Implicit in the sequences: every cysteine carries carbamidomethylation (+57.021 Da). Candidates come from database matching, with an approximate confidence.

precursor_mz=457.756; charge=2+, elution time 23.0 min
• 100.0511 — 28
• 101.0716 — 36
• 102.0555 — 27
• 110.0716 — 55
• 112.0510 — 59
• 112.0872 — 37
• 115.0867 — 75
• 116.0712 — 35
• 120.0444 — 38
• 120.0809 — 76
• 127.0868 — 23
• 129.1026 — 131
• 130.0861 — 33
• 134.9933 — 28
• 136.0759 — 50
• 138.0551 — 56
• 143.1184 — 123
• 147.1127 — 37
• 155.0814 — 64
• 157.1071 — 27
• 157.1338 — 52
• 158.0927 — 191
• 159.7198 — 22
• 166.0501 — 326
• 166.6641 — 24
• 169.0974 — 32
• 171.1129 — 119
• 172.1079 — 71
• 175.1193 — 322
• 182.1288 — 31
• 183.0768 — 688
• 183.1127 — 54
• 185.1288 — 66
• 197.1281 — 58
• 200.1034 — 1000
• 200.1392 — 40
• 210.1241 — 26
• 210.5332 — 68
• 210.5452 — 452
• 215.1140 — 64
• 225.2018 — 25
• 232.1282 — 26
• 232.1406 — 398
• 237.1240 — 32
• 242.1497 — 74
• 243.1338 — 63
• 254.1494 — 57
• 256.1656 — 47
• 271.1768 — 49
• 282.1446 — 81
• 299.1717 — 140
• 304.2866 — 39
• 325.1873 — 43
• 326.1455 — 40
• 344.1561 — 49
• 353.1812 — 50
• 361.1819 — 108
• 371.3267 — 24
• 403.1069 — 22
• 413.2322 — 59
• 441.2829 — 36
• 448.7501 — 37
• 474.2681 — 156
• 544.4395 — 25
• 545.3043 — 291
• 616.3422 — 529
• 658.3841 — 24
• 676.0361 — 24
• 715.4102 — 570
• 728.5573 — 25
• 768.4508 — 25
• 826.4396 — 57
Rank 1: AQVAALEGR
ID confidence: 99%
Elemental formula: C38H67N13O13 | Measured neutral mass: 913.497 Da
Annotated peaks: 101.0716 is immonium Q, 102.0555 is immonium E, 112.0872 is immonium R-NH3, 143.1184 is int. VA-CO, 157.1071 is y1-H2O, 157.1338 is int. AL-CO, 158.0927 is y1-NH3, 171.1129 is int. VA, 172.1079 is a2, 175.1193 is y1, 183.0768 is b2-NH3, 185.1288 is int. AL, 200.1034 is b2, 215.1140 is y2-NH3, 232.1406 is y2, 242.1497 is int. VAA, 243.1338 is int. LE, 256.1656 is int. AAL, 271.1768 is a3, 282.1446 is b3-NH3, 299.1717 is b3, 344.1561 is y3-NH3, 353.1812 is b4-NH3, 361.1819 is y3, 413.2322 is y8-H2O²⁺, 448.7501 is parent-H2O²⁺, 474.2681 is y4, 545.3043 is y5, 616.3422 is y6, 715.4102 is y7, 826.4396 is y8-NH3

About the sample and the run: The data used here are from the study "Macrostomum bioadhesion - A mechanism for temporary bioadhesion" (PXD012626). Species sampled: Macrostomum lignano. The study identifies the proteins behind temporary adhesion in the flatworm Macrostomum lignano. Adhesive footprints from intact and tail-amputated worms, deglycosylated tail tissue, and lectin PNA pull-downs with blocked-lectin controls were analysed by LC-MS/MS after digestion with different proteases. Protein digestion was performed with trypsin. MS/MS on Q Exactive, fragmentation by HCD.